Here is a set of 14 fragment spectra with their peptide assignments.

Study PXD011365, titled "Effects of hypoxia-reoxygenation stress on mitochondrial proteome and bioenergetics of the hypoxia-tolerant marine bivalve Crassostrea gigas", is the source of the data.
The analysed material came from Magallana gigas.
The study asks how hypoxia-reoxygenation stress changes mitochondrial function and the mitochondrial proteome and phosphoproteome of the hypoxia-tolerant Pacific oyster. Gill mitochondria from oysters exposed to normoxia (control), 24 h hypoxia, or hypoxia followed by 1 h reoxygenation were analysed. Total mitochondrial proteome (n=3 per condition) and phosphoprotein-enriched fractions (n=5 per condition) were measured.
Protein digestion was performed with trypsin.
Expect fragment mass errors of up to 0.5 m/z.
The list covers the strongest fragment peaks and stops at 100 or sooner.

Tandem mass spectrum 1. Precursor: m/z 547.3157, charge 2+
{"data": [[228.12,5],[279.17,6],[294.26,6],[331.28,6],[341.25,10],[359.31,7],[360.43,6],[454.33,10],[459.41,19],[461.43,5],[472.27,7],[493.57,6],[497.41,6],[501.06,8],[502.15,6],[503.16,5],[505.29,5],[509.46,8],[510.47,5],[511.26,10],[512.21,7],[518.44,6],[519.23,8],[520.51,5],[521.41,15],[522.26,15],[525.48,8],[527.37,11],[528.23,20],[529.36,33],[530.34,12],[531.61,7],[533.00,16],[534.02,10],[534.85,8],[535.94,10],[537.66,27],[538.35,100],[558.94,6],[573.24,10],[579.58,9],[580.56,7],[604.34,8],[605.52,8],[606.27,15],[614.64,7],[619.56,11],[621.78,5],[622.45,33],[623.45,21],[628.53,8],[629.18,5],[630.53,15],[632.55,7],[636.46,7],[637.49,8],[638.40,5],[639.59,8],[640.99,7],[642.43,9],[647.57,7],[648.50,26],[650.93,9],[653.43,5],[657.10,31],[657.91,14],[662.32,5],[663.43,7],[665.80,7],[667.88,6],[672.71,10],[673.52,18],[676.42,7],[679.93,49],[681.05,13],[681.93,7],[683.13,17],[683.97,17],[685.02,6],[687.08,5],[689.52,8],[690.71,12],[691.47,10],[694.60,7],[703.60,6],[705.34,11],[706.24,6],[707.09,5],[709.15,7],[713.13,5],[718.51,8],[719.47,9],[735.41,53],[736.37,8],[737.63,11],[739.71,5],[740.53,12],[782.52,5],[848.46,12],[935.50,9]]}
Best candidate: TGSILTNIFK
Certainty: confident
Could also be: nothing close
Molecular formula: C50H84N12O15
Precursor neutral mass: 1092.617 Da
Labelled peaks: parent-H2O++ = 538.35; y6 = 735.41; y5 = 622.45; y4 = 521.41; y7 = 848.46; b5-H2O = 454.33; b4-H2O = 341.25; b6 = 573.24; y8 = 935.50; y6 iso1 = 736.37; y5-H2O = 604.34; b5 = 472.27; b4 = 359.31; y2 = 294.26; a4 = 331.28; b8-H2O = 782.52; b3-H2O = 228.12

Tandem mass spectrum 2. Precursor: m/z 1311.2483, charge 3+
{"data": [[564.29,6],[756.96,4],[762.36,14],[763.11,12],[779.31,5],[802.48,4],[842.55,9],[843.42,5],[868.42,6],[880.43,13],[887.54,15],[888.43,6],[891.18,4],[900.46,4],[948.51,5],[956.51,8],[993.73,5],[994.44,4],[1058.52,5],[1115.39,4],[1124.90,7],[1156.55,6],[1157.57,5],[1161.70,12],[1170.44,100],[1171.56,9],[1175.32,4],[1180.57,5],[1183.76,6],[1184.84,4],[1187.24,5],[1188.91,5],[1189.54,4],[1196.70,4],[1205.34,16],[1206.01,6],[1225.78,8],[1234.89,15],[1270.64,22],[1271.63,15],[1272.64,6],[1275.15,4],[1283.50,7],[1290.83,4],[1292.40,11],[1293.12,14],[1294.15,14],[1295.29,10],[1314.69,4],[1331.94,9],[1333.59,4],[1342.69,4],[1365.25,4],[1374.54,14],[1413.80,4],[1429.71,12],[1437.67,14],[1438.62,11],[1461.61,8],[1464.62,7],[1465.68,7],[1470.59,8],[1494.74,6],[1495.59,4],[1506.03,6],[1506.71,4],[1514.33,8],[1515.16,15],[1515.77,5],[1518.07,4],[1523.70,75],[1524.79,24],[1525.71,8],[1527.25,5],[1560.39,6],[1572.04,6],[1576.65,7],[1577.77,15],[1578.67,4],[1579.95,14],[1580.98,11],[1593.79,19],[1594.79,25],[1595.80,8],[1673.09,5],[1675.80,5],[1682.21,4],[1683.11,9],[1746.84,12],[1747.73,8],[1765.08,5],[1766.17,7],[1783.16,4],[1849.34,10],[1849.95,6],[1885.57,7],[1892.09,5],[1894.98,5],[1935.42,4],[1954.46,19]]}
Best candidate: QQLAEGFLGNGAYDEPSNENNC[Carbamidomethyl]PGVNYLTSQC[Carbamidomethyl]SVAK
Certainty: confident
Could also be: nothing close
Molecular formula: C165H251N47O61S2
Protein's organism: Magallana gigas
Precursor neutral mass: 3930.723 Da
Labelled peaks: y21++ = 1170.44; y14 = 1523.70; y14 iso1 = 1524.79; y11 = 1270.64; b15 = 1593.79; b22++ = 1205.34; y11 iso1 = 1271.63; y22++ = 1234.89; b8 = 887.54; y26++ = 1437.67; y7-NH3 or y14++ = 762.36; y29++ = 1579.95; y8 = 880.43; y23++ = 1292.40; b25++ = 1331.94; y15++ = 842.55; y17++ = 956.51; b14 iso1 = 1465.68; b14 = 1464.62; y27++ = 1494.74; y10 = 1156.55; y5 = 564.29; b8 iso1 = 888.43; y10 iso1 = 1157.57; b10 = 1058.52; b31-H2O++ = 1675.80; y7 = 779.31; y14-NH3 = 1506.71

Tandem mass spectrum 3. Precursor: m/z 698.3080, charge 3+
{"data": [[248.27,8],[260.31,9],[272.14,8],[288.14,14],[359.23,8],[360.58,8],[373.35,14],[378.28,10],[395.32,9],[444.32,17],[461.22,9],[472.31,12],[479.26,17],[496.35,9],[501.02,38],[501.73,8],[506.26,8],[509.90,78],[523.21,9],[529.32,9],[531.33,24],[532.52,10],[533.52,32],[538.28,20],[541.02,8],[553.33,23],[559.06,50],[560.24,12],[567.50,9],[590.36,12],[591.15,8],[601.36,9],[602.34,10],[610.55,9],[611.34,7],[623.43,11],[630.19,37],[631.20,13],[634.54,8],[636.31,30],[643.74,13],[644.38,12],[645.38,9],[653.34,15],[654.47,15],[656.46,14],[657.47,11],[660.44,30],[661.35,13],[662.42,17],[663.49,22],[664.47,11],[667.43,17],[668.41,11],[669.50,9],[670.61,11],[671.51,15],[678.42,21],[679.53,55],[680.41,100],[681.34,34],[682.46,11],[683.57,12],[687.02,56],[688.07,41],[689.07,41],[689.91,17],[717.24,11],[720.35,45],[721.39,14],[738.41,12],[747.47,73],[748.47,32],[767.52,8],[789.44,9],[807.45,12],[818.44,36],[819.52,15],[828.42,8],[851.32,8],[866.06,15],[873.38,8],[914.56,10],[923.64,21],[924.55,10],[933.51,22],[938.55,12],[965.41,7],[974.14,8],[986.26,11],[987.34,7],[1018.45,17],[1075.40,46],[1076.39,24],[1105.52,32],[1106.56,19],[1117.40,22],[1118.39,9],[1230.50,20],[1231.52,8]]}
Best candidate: DQHESIYSDPNSPPYDTK
Certainty: confident
Could also be: nothing close
Molecular formula: C90H129N23O35
Precursor neutral mass: 2091.902 Da
Labelled peaks: y9++ = 509.90; b12++ = 687.02; b9 = 1075.40; y6 = 720.35; b9 iso1 = 1076.39; b16++ = 923.64; b9++ = 538.28; y9 = 1018.45; b15++ = 866.06; y6 iso1 = 721.39; b11++ = 643.74; y7 = 807.45; y5 = 623.43; y10++ = 567.50; b17++ = 974.14; b7 = 873.38; y6++ = 360.58; y2 = 248.27

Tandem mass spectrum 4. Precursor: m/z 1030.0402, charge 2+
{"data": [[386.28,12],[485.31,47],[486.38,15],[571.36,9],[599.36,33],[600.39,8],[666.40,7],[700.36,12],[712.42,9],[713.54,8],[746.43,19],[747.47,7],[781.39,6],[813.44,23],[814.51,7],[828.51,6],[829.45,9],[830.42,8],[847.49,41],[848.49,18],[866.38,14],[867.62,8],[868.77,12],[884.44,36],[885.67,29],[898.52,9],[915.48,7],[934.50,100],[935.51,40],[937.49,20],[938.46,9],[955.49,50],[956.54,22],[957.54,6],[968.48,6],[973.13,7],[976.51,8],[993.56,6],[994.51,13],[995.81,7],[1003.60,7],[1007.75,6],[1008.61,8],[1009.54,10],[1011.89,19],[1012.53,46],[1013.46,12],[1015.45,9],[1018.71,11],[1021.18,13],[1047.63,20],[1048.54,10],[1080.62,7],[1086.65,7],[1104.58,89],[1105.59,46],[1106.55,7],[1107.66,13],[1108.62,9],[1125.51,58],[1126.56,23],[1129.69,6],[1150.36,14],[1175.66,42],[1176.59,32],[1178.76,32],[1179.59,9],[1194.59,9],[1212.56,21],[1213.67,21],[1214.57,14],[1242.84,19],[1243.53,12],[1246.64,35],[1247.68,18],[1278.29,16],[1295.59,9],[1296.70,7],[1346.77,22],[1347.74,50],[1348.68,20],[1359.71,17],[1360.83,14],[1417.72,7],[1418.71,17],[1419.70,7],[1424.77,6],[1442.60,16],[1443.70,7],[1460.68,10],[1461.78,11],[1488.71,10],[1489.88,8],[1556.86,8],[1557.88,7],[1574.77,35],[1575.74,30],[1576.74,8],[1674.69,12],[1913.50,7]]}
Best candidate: SSDPALELAAGLSTFNPQLK
Certainty: confident
Could also be: nothing close
Molecular formula: C91H147N23O31
Precursor neutral mass: 2058.066 Da
Labelled peaks: y8 = 934.50; y10 = 1104.58; b12 = 1125.51; b10 = 955.49; y4 = 485.31; b11 = 1012.53; y10 iso1 = 1105.59; y11 = 1175.66; y7 = 847.49; y8 iso1 = 935.51; b9 = 884.44; b16 = 1574.77; y12 = 1246.64; y5 = 599.36; y11 iso1 = 1176.59; b16 iso1 = 1575.74; b12 iso1 = 1126.56; b8 = 813.44; b10 iso1 = 956.54; b13 = 1212.56; y9 = 1047.63; b10-H2O = 937.49; y6 = 746.43; y12 iso1 = 1247.68; y7 iso1 = 848.49; y13 = 1359.71; y4 iso1 = 486.38; y13 iso1 = 1360.83; b9-H2O = 866.38; b11-H2O = 994.51; b12-H2O = 1107.66; parent-H2O++ = 1021.18; b7 = 700.36; b11 iso1 = 1013.46; b15 iso1 = 1461.78; y9 iso1 = 1048.54; b15 = 1460.68; y14 = 1488.71; b10-H2O iso1 = 938.46; b6 = 571.36; b12-H2O iso1 = 1108.62; y7-H2O = 829.45; b13-H2O = 1194.59; b14-H2O = 1295.59; y5 iso1 = 600.39; y14 iso1 = 1489.88; b16-H2O = 1556.86; y6 iso1 = 747.47; y10-H2O = 1086.65; b8 iso1 = 814.51; b14-H2O iso1 = 1296.70

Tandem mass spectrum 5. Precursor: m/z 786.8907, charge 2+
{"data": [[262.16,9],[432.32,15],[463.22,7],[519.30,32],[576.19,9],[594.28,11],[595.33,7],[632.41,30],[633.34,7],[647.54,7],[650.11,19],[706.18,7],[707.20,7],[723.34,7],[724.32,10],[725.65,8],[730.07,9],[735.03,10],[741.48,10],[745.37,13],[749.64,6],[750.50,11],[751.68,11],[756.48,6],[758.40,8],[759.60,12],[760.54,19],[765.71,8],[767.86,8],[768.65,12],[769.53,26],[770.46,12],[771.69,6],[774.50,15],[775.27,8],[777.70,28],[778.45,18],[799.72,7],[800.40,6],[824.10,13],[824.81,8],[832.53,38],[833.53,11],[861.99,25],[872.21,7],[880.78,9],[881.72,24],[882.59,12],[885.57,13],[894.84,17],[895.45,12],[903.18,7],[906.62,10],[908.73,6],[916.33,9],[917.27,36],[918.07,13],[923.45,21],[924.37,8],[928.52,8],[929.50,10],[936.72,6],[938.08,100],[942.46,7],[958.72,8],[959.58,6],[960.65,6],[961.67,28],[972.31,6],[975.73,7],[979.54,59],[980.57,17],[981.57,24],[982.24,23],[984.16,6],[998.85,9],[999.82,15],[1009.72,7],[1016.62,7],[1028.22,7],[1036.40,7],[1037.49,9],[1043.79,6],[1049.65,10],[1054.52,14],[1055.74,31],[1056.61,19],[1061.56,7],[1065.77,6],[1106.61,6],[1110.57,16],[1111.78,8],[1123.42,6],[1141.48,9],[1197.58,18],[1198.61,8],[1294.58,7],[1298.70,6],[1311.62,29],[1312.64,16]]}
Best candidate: NFNSMFSILSGLDK
Certainty: confident
Could also be: nothing close
Molecular formula: C70H109N17O22S
Precursor neutral mass: 1571.767 Da
Labelled peaks: y9 = 979.54; y8 = 832.53; y5 = 519.30; y6 = 632.41; y12 or b12 = 1311.62; b8-H2O = 923.45; y11 = 1197.58; y9 iso1 = 980.57; y10 = 1110.57; y4 = 432.32; b9 = 1054.52; y7 = 745.37; y8 iso1 = 833.53; b5 = 594.28; b6-NH3 = 724.32; b5-H2O = 576.19; y2 or b2 = 262.16; y13++ = 730.07; b10 = 1141.48; b9-NH3 = 1037.49; b6-H2O = 723.34; b4 = 463.22; y6 iso1 = 633.34; b9-H2O = 1036.40; b10-H2O = 1123.42; a7 = 800.40

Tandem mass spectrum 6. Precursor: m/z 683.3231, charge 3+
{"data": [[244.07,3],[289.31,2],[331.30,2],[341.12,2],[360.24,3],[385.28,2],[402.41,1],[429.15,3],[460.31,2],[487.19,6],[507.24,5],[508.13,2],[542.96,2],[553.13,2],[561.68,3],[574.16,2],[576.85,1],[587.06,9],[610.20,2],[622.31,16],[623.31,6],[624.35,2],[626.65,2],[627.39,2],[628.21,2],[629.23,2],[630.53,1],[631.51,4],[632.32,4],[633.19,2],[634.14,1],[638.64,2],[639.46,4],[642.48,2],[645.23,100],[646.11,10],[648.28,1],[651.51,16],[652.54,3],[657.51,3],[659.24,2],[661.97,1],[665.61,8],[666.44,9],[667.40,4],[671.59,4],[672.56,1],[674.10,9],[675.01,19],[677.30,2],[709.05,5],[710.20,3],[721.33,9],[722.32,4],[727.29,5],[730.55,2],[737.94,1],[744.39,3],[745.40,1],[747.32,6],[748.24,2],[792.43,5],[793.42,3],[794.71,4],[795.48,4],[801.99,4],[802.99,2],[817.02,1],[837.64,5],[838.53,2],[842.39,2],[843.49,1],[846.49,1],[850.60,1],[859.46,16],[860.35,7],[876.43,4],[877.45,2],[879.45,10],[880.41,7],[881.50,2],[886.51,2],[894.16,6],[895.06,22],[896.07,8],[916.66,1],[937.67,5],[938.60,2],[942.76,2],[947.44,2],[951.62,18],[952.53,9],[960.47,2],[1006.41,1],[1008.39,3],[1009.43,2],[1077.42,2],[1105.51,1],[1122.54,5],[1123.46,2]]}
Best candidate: DGSRTDDEAVQREEEAIK
Certainty: confident
Could also be: nothing close
Molecular formula: C81H134N26O36
Precursor neutral mass: 2046.947 Da
Labelled peaks: y17+++ = 645.23; b16++ or y15++ = 895.06; b17++ = 951.62; y11++ = 651.51; b15++ = 859.46; y10++ = 587.06; b13-H2O++ = 721.33; b12++ = 665.61; b7 = 747.32; y12++ = 709.05; b8 = 876.43; b6 = 632.32; b7 iso1 = 748.24; b6 iso1 = 633.19; b8 iso1 = 877.45

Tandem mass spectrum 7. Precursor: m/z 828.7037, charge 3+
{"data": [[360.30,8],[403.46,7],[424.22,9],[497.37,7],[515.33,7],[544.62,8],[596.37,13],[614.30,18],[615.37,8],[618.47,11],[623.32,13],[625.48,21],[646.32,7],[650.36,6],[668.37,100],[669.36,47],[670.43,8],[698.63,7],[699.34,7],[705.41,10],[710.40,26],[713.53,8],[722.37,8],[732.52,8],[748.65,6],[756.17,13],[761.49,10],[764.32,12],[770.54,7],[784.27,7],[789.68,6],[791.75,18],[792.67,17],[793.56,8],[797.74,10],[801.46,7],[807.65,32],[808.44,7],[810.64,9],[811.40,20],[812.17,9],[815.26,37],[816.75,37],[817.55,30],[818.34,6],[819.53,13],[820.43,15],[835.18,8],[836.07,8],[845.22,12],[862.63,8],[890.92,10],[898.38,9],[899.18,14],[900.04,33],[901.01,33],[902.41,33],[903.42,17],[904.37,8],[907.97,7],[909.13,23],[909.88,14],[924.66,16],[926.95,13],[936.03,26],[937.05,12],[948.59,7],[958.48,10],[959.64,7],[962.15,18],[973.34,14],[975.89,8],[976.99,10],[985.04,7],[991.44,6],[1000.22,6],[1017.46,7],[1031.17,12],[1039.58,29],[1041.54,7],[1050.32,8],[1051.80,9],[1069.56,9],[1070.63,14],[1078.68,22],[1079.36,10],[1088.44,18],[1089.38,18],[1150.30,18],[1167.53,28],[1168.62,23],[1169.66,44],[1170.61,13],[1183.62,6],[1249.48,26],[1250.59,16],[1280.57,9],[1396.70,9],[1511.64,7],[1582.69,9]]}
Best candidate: AGTVWVNC[Carbamidomethyl]FDVFDASM[Oxidation]PFGGYK
Certainty: confident
Could also be: nothing close
Molecular formula: C114H158N26O33S2
Precursor neutral mass: 2483.089 Da
Labelled peaks: y6 = 668.37; y6 iso1 = 669.36; b21++ = 1169.66; y7 = 815.26; y8 = 902.41; b16-H2O++ = 900.04; b7-H2O = 710.40; b11 = 1249.48; y16++ = 936.03; b16++ = 909.13; y18++ = 1078.68; b11++ = 625.48; b6 = 614.30; b10 = 1150.30; y10 = 1088.44; b14++ = 791.75; y8 iso1 = 903.42; b11 iso1 = 1250.59; y9 = 973.34; b13++ = 756.17; b6-H2O = 596.37; b18++ = 1031.17; y11++ = 618.47; y4 = 424.22; b12 = 1396.70; b14 = 1582.69; b6 iso1 = 615.37; y10++ = 544.62; b5-H2O = 497.37; b17-H2O++ = 948.59; b9-H2O = 1017.46; b13 = 1511.64; b5 = 515.33; y6-H2O = 650.36

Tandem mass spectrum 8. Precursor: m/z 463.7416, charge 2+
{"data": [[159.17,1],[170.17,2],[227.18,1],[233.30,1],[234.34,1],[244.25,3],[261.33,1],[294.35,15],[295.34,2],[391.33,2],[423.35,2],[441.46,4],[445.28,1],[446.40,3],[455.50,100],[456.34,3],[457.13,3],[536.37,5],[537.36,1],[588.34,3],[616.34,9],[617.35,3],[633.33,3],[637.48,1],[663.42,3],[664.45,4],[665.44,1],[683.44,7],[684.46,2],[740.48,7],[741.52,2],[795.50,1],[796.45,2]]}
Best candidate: WGFIEFK
Certainty: confident
Could also be: nothing close
Molecular formula: C48H63N9O10
Precursor neutral mass: 925.469 Da
Labelled peaks: y2 = 294.35; b5-NH3 = 616.34; y6 = 740.48; y5 = 683.44; y4 = 536.37; b5 = 633.33; b2 = 244.25; b5-NH3 iso1 = 617.35; b3 = 391.33; y6 iso1 = 741.52; y5 iso1 = 684.46; y3 = 423.35; y4 iso1 = 537.36

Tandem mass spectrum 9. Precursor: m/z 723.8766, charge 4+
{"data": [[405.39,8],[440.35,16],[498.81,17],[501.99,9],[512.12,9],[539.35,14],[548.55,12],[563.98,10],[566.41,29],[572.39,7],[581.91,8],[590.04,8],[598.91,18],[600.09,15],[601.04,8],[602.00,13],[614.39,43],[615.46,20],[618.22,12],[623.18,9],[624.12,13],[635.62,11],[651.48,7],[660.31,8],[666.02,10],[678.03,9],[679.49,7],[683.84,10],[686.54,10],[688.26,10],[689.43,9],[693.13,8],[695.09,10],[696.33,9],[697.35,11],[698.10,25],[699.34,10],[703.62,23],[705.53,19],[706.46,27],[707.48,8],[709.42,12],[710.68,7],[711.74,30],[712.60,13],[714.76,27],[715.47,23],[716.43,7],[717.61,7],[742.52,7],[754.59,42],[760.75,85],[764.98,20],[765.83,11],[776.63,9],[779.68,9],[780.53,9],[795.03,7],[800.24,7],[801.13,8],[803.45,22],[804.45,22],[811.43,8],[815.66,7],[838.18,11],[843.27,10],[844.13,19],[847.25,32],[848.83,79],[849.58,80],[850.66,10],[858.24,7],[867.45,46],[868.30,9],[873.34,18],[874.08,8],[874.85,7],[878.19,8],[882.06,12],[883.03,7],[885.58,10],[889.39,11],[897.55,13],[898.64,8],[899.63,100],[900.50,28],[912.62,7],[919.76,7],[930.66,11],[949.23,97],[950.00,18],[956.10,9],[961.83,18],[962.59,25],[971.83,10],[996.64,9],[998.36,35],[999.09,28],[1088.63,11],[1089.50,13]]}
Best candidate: FQAPAVPSVVVTPGAEYTDIELTGM[Oxidation]RK
Certainty: confident
Could also be: nothing close
Molecular formula: C129H206N32O41S
Precursor neutral mass: 2891.477 Da
Labelled peaks: y16++ = 899.63; y17++ = 949.23; y21+++ = 760.75; y15++ = 848.83; b6 = 614.39; y18++ = 998.36; b6 iso1 = 615.46; b9 = 897.55; b10 = 996.64; b9 iso1 = 898.64; y14++ = 800.24

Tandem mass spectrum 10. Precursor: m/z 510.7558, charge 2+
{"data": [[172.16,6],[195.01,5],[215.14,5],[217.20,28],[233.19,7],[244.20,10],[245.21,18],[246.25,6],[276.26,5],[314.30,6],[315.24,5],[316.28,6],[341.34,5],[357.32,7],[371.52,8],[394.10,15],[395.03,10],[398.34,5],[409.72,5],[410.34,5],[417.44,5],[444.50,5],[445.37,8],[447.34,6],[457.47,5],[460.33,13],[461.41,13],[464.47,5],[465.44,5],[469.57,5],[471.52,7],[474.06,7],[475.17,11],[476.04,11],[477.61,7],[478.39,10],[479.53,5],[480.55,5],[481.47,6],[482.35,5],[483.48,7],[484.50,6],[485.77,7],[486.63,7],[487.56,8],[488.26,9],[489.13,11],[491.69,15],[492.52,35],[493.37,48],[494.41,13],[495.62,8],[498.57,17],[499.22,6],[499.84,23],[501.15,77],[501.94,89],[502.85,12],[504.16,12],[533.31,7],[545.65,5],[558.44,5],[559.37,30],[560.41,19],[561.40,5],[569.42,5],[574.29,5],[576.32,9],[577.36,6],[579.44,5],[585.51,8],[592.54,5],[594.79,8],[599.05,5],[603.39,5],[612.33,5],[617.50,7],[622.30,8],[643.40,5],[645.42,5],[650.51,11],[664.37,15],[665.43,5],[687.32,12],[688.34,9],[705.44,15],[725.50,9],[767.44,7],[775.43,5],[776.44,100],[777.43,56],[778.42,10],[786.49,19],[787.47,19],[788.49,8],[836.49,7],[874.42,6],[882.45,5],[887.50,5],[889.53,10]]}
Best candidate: MLAEDQSVK
Certainty: confident
Could also be: nothing close
Molecular formula: C42H73N11O16S
Precursor neutral mass: 1019.497 Da
Labelled peaks: y7 = 776.44; parent-H2O++ = 501.94; y7 iso1 = 777.43; y5-NH3 = 559.37; a2 = 217.20; b2 = 245.21; y6 = 705.44; y4 = 461.41; y8 = 889.53; y5 = 576.32; b4 or y8++ = 445.37; y2 = 246.25; b8 = 874.42; b7 = 775.43; y5-H2O = 558.44

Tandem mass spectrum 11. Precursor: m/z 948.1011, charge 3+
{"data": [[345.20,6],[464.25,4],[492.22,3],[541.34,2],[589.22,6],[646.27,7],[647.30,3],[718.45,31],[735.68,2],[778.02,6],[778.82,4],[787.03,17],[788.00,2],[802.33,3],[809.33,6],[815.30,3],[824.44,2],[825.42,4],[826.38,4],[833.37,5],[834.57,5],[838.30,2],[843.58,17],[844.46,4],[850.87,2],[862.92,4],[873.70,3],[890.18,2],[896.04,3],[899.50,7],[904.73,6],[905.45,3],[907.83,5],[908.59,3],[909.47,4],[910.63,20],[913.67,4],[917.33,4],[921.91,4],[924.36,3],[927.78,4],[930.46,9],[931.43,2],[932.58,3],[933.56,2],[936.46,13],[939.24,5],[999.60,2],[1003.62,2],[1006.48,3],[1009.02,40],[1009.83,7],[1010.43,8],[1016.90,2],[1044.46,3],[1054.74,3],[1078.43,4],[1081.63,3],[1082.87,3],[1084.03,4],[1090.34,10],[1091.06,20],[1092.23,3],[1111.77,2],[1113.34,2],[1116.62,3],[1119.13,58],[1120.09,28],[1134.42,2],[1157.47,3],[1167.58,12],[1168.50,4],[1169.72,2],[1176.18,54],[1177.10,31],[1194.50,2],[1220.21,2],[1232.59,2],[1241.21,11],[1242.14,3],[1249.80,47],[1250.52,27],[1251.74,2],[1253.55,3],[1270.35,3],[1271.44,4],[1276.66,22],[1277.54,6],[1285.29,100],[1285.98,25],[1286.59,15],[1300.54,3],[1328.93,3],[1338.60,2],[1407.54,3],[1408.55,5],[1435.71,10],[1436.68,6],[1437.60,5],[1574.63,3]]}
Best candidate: LC[Carbamidomethyl]AFNGYDSEIHPGISQEFQTAAMR
Certainty: confident
Could also be: nothing close
Molecular formula: C123H184N34O40S2
Precursor neutral mass: 2841.281 Da
Labelled peaks: y23++ = 1285.29; y20++ = 1119.13; y21++ = 1176.18; y22++ = 1249.80; y18++ = 1009.02; y13++ = 718.45; y24+++ = 910.63; y14++ = 787.03; y15++ = 843.58; y8-NH3 or b17-H2O++ = 936.46; y13 = 1435.71; y19++ = 1090.34; b6-NH3 = 646.27; b7-NH3 = 809.33; y13 iso1 = 1436.68; b3 = 345.20; b11-NH3 = 1253.55; b6-NH3 iso1 = 647.30; b8-NH3 = 924.36; b10 = 1157.47; b4 = 492.22; b12 = 1407.54; y12 = 1338.60; y7 = 824.44

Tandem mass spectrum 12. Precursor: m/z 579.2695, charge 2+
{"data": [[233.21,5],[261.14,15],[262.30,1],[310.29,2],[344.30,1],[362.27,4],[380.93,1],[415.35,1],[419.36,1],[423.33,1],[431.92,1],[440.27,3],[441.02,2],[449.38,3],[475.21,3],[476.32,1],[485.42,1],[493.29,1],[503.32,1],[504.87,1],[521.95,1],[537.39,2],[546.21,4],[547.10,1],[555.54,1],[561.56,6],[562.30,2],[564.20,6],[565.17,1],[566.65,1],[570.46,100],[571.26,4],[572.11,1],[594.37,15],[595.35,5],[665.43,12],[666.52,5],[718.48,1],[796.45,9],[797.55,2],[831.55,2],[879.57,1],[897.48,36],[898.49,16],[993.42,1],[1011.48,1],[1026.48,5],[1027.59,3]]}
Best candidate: METMAGNLYK
Certainty: confident
Could also be: nothing close
Molecular formula: C49H80N12O16S2
Precursor neutral mass: 1156.524 Da
Labelled peaks: parent-H2O++ = 570.46; y8 = 897.48; y8 iso1 = 898.49; b2 = 261.14; y5 = 594.37; y6 = 665.43; y7 = 796.45; b5 = 564.20; y5 iso1 = 595.35; a2 = 233.21; y6 iso1 = 666.52; y9 = 1026.48; b5-H2O = 546.21; b3 = 362.27; b4-H2O = 475.21; y8++ = 449.38; y8-H2O++ = 440.27; y9 iso1 = 1027.59; y2 = 310.29; y7 iso1 = 797.55; b5-H2O iso1 = 547.10; b5 iso1 = 565.17; b4-H2O iso1 = 476.32

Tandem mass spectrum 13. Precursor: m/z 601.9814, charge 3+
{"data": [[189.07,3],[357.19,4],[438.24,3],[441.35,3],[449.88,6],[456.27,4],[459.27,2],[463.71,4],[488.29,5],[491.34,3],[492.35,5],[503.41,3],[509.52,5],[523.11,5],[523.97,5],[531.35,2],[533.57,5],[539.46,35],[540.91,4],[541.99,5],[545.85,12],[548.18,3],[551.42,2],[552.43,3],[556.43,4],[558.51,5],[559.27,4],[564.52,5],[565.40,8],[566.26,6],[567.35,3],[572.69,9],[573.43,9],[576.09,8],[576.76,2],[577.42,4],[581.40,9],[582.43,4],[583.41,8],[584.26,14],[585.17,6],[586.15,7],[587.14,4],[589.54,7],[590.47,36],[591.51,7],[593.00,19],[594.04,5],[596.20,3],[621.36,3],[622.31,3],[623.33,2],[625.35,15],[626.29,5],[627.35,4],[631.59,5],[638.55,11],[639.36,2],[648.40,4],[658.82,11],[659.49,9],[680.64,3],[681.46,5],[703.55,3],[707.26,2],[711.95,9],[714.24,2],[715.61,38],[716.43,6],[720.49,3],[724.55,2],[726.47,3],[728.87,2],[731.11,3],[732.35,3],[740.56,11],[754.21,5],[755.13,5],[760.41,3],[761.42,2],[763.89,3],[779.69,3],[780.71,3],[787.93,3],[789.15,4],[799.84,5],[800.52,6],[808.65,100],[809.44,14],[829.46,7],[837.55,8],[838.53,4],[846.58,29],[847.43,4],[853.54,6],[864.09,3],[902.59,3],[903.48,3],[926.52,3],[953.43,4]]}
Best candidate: STWLIIHDNVYDVTK
Certainty: confident
Could also be: nothing close
Molecular formula: C83H126N20O25
Precursor neutral mass: 1802.922 Da
Labelled peaks: y13++ = 808.65; y12++ = 715.61; b10++ = 590.47; y13+++ = 539.46; y5 = 625.35; y9++ = 545.85; y11++ = 658.82; b10-H2O++ = 581.40; a5 or y14+++ = 573.43; b5-H2O = 583.41; b4 = 488.29; y5 iso1 = 626.29; y8 = 953.43; b2 = 189.07

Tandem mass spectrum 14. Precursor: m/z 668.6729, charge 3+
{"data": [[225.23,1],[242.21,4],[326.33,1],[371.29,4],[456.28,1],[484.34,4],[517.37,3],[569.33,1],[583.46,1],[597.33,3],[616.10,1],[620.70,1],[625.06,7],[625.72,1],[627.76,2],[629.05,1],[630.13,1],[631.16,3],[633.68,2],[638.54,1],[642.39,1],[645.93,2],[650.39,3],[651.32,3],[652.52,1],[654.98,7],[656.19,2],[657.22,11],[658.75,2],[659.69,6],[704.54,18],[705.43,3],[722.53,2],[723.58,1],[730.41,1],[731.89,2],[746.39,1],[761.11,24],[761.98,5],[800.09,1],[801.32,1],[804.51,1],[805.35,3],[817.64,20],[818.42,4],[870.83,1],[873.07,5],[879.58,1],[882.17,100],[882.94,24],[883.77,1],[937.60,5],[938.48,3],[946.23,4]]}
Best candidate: IQEIIVC[Carbamidomethyl]DGGSKDNTVQK
Certainty: fairly confident
Could also be: nothing close
Molecular formula: C83H142N24O31S
Precursor neutral mass: 2002.997 Da
Labelled peaks: y16++ = 882.17; y14++ = 761.11; y15++ = 817.64; y13++ or y6 = 704.54; y12++ = 654.98; y16-H2O++ = 873.07; y17++ = 946.23; b2 = 242.21; b4 = 484.34; b3 = 371.29; b5 = 597.33; y10++ = 517.37